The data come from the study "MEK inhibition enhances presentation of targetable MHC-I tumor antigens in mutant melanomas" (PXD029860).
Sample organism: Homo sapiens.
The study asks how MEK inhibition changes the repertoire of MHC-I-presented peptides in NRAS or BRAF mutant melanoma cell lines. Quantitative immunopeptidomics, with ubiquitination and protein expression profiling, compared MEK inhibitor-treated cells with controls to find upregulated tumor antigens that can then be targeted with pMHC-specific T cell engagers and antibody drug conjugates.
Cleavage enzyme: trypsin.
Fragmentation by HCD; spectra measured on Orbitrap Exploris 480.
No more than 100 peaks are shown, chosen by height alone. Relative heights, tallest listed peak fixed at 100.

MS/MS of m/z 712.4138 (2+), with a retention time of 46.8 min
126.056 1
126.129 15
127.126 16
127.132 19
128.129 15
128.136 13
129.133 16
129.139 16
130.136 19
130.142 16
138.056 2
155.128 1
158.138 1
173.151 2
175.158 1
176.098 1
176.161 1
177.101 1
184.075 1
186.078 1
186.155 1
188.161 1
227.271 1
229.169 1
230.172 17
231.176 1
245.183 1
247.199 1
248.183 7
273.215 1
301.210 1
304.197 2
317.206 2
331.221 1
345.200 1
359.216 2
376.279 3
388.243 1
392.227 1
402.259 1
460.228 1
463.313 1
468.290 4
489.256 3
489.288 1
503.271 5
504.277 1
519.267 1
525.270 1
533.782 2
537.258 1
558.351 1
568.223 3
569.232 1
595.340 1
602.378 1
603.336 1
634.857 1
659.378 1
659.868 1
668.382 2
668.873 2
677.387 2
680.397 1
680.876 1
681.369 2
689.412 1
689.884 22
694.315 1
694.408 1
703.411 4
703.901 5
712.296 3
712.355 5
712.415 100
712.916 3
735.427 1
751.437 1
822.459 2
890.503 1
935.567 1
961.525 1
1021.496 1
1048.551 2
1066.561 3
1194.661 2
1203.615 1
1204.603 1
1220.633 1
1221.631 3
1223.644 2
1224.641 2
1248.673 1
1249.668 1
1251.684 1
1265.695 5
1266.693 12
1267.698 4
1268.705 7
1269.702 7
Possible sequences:
* [TMT6plex]-ASTISSNASK[TMT6plex] - 90%
Elemental formula: C54[13C]8H108N14[15N]2O21
Calculated mass: 1422.8084 Da
Backbone bonds with an ion: 7 of 9
Protein: PRELI domain containing protein 3B (PRELID3B, Q9Y3B1)
Location: 146-155
Species: Homo sapiens
Measured neutral mass: 1422.813 Da
Specificity: one end was not made by the enzyme
Ion assignments: reporter ion (126.129); reporter ion (127.126); reporter ion (127.132); reporter ion (128.129); reporter ion (128.136); reporter ion (129.133); reporter ion (129.139); reporter ion (130.136); reporter ion (130.142); intact tag (230.172); intact tag isotope (231.176); a1 (273.215); b1 (301.210); y1 (376.279); b2 (388.243); y2 (463.313); b3 (489.288); b4 (602.378); b5 (689.412); parent-H2O++ (703.411); parent-NH3++ (703.901); parent++ (712.415); parent++ isotope (712.916); y5 (735.427); y6 (822.459); b8 (961.525); b9 (1048.551)